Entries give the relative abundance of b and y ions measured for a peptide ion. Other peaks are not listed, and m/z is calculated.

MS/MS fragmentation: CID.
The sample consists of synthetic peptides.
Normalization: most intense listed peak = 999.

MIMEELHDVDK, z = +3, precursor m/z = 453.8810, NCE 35
```text
1. (131.57 1) = y2²⁺
2. (147.11 29) = y1
3. (181.11 2) = y3²⁺
4. (238.62 1) = y4²⁺
5. (245.13 411) = b2
6. (262.14 14) = y2
7. (307.15 26) = y5²⁺
8. (361.21 34) = y3
9. (376.17 108) = b3
10. (428.21 55) = y7²⁺
11. (442.70 37) = b7²⁺
12. (476.24 42) = y4
13. (492.74 223) = y8²⁺
14. (500.22 18) = b8²⁺
15. (505.21 19) = b4
16. (549.75 49) = b9²⁺
17. (607.27 89) = b10²⁺
18. (613.29 46) = y5
19. (614.80 999) = y10²⁺
20. (634.26 26) = b5
21. (726.38 24) = y6
22. (747.34 5) = b6
23. (855.42 50) = y7
24. (884.40 1) = b7
25. (984.46 23) = y8
26. (999.43 1) = b8
27. (1098.50 1) = b9
28. (1115.50 1) = y9
```

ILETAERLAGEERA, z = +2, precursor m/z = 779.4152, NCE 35
```text
1. (227.18 30) = b2
2. (246.16 92) = y2
3. (356.22 24) = b3
4. (373.20 14) = y7²⁺
5. (375.20 538) = y3
6. (407.23 14) = b7²⁺
7. (451.25 313) = y8²⁺
8. (457.27 13) = b4
9. (499.29 30) = b9²⁺
10. (504.24 45) = y4
11. (528.30 24) = b5
12. (551.29 59) = y10²⁺
13. (561.26 189) = y5
14. (592.32 46) = b11²⁺
15. (601.81 734) = y11²⁺
16. (632.30 209) = y6
17. (657.35 63) = b6
18. (666.33 105) = y12²⁺
19. (722.87 85) = y13²⁺
20. (734.89 478) = b13²⁺
21. (745.38 336) = y7
22. (813.45 158) = b7
23. (901.48 82) = y8
24. (926.53 89) = b8
25. (997.57 217) = b9
26. (1030.53 12) = y9
27. (1054.59 107) = b10
28. (1101.56 7) = y10
29. (1183.63 999) = b11
30. (1202.61 12) = y11
31. (1312.67 264) = b12
32. (1331.66 14) = y12
33. (1444.74 1) = y13
```

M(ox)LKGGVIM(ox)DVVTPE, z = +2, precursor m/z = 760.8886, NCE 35
```text
1. (245.11 408) = y2
2. (261.13 6) = b2
3. (346.16 253) = y3
4. (358.21 1) = b7²⁺
5. (389.22 8) = b3
6. (431.73 3) = b8²⁺
7. (445.23 19) = y4
8. (446.24 4) = b4
9. (489.24 35) = b9²⁺
10. (503.26 4) = b5
11. (538.78 79) = b10²⁺
12. (544.30 18) = y5
13. (588.31 72) = b11²⁺
14. (602.33 53) = b6
15. (638.84 347) = b12²⁺
16. (659.32 13) = y6
17. (687.36 46) = b13²⁺
18. (687.37 46) = y13²⁺
19. (715.42 67) = b7
20. (806.36 22) = y7
21. (862.45 42) = b8
22. (919.44 28) = y8
23. (977.48 38) = b9
24. (1018.51 3) = y9
25. (1075.53 4) = y10
26. (1076.55 145) = b10
27. (1132.56 18) = y11
28. (1175.62 503) = b11
29. (1260.65 12) = y12
30. (1276.66 999) = b12
31. (1373.72 1) = b13
32. (1373.73 1) = y13
```

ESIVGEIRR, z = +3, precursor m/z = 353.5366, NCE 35
```text
1. (166.11 2) = y2²⁺
2. (175.12 2) = y1
3. (217.08 1) = b2
4. (222.66 22) = y3²⁺
5. (287.18 12) = y4²⁺
6. (315.69 999) = y5²⁺
7. (330.17 2) = b3
8. (331.22 1) = y2
9. (365.22 191) = y6²⁺
10. (421.76 26) = y7²⁺
11. (429.23 1) = b4
12. (444.30 8) = y3
13. (465.28 2) = y8²⁺
14. (486.26 1) = b5
15. (573.35 1) = y4
16. (615.30 1) = b6
17. (630.37 1) = y5
18. (729.44 1) = y6
```

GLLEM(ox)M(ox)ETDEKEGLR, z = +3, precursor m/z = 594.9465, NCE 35
```text
1. (171.11 6) = b2
2. (173.12 1) = y3²⁺
3. (175.12 6) = y1
4. (284.20 30) = b3
5. (288.20 8) = y2
6. (301.68 9) = y5²⁺
7. (345.22 12) = y3
8. (366.21 47) = y6²⁺
9. (413.24 21) = b4
10. (423.72 23) = y7²⁺
11. (474.24 66) = y8²⁺
12. (474.27 66) = y4
13. (538.76 999) = y9²⁺
14. (560.27 23) = b5
15. (602.36 8) = y5
16. (612.28 61) = y10²⁺
17. (655.29 6) = b11²⁺
18. (685.80 246) = y11²⁺
19. (707.31 8) = b6
20. (719.81 15) = b12²⁺
21. (731.40 12) = y6
22. (748.32 4) = b13²⁺
23. (750.32 476) = y12²⁺
24. (804.86 4) = b14²⁺
25. (806.86 504) = y13²⁺
26. (836.35 11) = b7
27. (846.43 7) = y7
28. (863.41 5) = y14²⁺
29. (937.40 5) = b8
30. (947.48 7) = y8
31. (1052.43 14) = b9
32. (1076.52 5) = y9
33. (1181.47 1) = b10
34. (1223.56 1) = y10
35. (1438.61 1) = b12
```

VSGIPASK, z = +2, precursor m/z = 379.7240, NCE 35
```text
1. (147.11 11) = y1
2. (187.11 365) = b2
3. (234.14 9) = y2
4. (244.13 19) = b3
5. (258.16 9) = y5²⁺
6. (286.67 6) = y6²⁺
7. (305.18 5) = y3
8. (330.19 44) = y7²⁺
9. (357.21 215) = b4
10. (402.23 422) = y4
11. (454.27 5) = b5
12. (515.32 37) = y5
13. (525.30 3) = b6
14. (572.34 999) = y6
15. (612.34 7) = b7
16. (659.37 385) = y7
```

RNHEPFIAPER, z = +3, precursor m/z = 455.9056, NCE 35
```text
1. (152.58 1) = y2²⁺
2. (175.12 34) = y1
3. (201.11 38) = y3²⁺
4. (204.61 19) = b3²⁺
5. (236.63 12) = y4²⁺
6. (269.13 207) = b4²⁺
7. (271.15 13) = b2
8. (293.17 26) = y5²⁺
9. (304.16 9) = y2
10. (317.66 172) = b5²⁺
11. (391.19 553) = b6²⁺
12. (401.21 335) = y3
13. (408.21 171) = b3
14. (415.23 999) = y7²⁺
15. (447.73 322) = b7²⁺
16. (472.25 493) = y4
17. (479.75 10) = y8²⁺
18. (483.25 281) = b8²⁺
19. (531.78 4) = b9²⁺
20. (537.25 535) = b4
21. (548.28 5) = y9²⁺
22. (585.34 403) = y5
23. (596.30 27) = b10²⁺
24. (605.30 2) = y10²⁺
25. (634.31 4) = b5
26. (732.40 57) = y6
27. (781.37 71) = b6
28. (829.46 145) = y7
29. (894.46 16) = b7
30. (958.50 3) = y8
31. (965.50 7) = b8
```

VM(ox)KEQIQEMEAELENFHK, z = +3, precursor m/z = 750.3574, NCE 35
```text
1. (216.12 6) = y3²⁺
2. (247.11 37) = b2
3. (273.15 9) = y4²⁺
4. (284.17 67) = y2
5. (373.20 63) = b6²⁺
6. (375.21 57) = b3
7. (394.21 43) = y6²⁺
8. (431.24 60) = y3
9. (437.23 44) = b7²⁺
10. (458.73 29) = y7²⁺
11. (494.25 87) = y8²⁺
12. (501.75 93) = b8²⁺
13. (504.25 75) = b4
14. (545.28 148) = y4
15. (558.77 80) = y9²⁺
16. (567.27 64) = b9²⁺
17. (624.29 135) = y10²⁺
18. (631.79 164) = b10²⁺
19. (667.31 174) = b11²⁺
20. (674.33 316) = y5
21. (688.81 110) = y11²⁺
22. (731.83 163) = b12²⁺
23. (745.39 4) = b6
24. (787.41 330) = y6
25. (788.37 185) = b13²⁺
26. (809.38 105) = y13²⁺
27. (852.89 37) = b14²⁺
28. (873.41 201) = y14²⁺
29. (873.45 201) = b7
30. (909.92 35) = b15²⁺
31. (916.45 309) = y7
32. (937.93 357) = y15²⁺
33. (983.45 73) = b16²⁺
34. (987.49 356) = y8
35. (1001.98 999) = y16²⁺
36. (1002.49 999) = b8
37. (1051.98 203) = b17²⁺
38. (1075.50 26) = y17²⁺
39. (1116.53 172) = y9
40. (1133.53 49) = b9
41. (1247.57 59) = y10
42. (1262.58 45) = b10
43. (1333.61 8) = b11
44. (1376.62 58) = y11
45. (1462.66 15) = b12
46. (1504.67 5) = y12
47. (1704.78 1) = b14
```

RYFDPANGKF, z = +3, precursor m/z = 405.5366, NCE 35
```text
1. (166.09 40) = y1
2. (176.10 1) = y3²⁺
3. (233.13 36) = y4²⁺
4. (234.12 7) = b3²⁺
5. (291.64 31) = b4²⁺
6. (294.18 6) = y2
7. (317.17 111) = y6²⁺
8. (320.17 19) = b2
9. (340.16 999) = b5²⁺
10. (351.20 75) = y3
11. (375.68 929) = b6²⁺
12. (432.70 32) = b7²⁺
13. (448.22 17) = y8²⁺
14. (461.21 4) = b8²⁺
15. (465.25 317) = y4
16. (467.24 197) = b3
17. (525.26 19) = b9²⁺
18. (529.75 7) = y9²⁺
19. (536.28 32) = y5
20. (582.27 415) = b4
21. (633.34 16) = y6
22. (679.32 235) = b5
23. (748.36 1) = y7
24. (750.36 28) = b6
25. (864.40 1) = b7
26. (921.42 1) = b8
```